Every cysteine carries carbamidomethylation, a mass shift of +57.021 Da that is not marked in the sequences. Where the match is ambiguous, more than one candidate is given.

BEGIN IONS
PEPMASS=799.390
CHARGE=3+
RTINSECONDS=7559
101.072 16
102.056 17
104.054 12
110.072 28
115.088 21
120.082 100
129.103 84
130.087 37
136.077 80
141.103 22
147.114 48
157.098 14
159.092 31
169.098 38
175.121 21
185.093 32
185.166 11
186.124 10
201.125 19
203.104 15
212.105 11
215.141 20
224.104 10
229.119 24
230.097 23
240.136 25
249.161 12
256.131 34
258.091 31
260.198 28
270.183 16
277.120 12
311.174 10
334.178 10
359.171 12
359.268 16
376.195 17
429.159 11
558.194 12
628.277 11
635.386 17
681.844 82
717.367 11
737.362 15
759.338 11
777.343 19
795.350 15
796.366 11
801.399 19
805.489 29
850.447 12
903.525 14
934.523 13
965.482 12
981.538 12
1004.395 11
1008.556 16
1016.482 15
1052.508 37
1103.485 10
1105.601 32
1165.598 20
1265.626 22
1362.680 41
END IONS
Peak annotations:
147.114: y(1) +K
260.198: y(2) +L
359.268: y(3) +V
635.386: y(5) +FE
805.489: y(7) +GL
934.523: y(8) +E
1105.601: y(10) +GN
1265.626: y(11) +C
1362.680: y(12) +P
681.844: y(12)^2
717.367: y(13)^2 +A
801.399: y(15)^2 +PA
203.104: b(2) +TT
795.350: b(8)
129.103: y(1)-18
130.087: y(1)-17
185.093: b(2)-18
256.131: b(3)-18
777.343: b(8)-18
1016.482: b(11)-18
141.103: PA-28 internal
169.098: PA internal
201.125: EV-28 internal
229.119: EV internal
230.097: PC-28 internal
240.136: PAA internal
258.091: PC internal
277.120: FE internal
429.159: PCGN internal
102.056: imm. E
120.082: imm. F
Plausible peptides:
1. TTAFGTSEPAAPCGNEGLFEVLK (99%)
Elemental formula: C105H162N26O36S; Bond coverage: 12 of 22; Source protein: enoyl-[acyl-carrier-protein] reductase (ETR1, A0A1D8PIW1); Protein positions: 64-86; Order not fixed by the main ion series: A3-E8, P9-A10, G14-N15, G17-L18, F19-E20

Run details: The biological source of the sample is Candida albicans. Sample details: material: isolated mitochondria; extract: FASP trypsin digest. Peptides were produced with trypsin as the protease. Run on LTQ Orbitrap Elite, fragmented with HCD.